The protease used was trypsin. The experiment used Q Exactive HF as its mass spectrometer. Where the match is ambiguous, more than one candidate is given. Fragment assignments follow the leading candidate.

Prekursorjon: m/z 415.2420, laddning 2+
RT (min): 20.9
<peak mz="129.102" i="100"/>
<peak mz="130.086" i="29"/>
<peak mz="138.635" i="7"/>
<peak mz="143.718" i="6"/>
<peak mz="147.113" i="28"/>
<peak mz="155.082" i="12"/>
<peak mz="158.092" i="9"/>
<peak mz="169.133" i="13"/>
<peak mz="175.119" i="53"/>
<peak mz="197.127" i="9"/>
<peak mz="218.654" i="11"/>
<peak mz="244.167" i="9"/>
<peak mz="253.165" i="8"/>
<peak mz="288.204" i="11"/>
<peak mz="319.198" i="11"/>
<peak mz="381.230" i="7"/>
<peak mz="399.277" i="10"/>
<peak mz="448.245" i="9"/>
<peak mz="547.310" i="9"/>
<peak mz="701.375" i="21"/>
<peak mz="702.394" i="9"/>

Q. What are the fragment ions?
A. 147.113: y1, 319.198: y3, 448.245: y4, 547.310: y5, 701.375: y7, 129.102: y1-18, 130.086: y1-17

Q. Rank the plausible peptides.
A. KGPVEATK
Estimated probability: 0.99
Other candidates: none